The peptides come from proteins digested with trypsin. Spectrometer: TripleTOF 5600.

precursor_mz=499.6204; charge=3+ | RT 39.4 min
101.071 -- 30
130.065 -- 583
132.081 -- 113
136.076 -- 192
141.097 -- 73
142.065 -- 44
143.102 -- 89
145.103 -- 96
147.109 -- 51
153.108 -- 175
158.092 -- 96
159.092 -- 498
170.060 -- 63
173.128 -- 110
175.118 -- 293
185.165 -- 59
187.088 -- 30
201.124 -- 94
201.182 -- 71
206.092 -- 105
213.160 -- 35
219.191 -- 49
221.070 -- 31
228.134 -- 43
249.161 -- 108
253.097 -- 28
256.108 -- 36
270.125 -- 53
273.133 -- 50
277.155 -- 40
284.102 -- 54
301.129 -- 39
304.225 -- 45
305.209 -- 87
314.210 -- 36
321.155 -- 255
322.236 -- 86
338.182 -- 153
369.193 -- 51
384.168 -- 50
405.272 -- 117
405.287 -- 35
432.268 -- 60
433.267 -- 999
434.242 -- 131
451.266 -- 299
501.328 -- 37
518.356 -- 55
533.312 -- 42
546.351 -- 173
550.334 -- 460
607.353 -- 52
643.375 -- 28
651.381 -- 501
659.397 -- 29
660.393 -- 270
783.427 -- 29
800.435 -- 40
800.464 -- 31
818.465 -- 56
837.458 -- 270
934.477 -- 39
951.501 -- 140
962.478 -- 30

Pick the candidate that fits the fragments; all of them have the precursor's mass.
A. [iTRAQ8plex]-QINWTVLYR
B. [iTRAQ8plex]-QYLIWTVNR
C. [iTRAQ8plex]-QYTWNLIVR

Answer: A, [iTRAQ8plex]-QINWTVLYR. Compare the matched b and y ions: 10 for A, 4 for B and 4 for C.

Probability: 99%
Peak assignments: 175.118: y1, 338.182: y2, 451.266: y3, 550.334: y4, 651.381: y5, 837.458: y6, 951.501: y7, 433.267: b1, 546.351: b2, 660.393: b3, 158.092: y1-NH3, 321.155: y2-NH3, 434.242: y3-NH3, 533.312: y4-NH3, 934.477: y7-NH3, 643.375: b3-NH3, 405.272: a1, 518.356: a2, 173.128: TV-CO internal, 185.165: VL-CO internal, 201.124: TV internal, 213.160: VL internal, 228.134: IN internal, 249.161: LY-CO internal, 273.133: NW-CO internal, 277.155: LY internal, 301.129: NW internal, 101.071: immonium Q, 136.076: immonium Y, 159.092: immonium W, 305.209: whole tag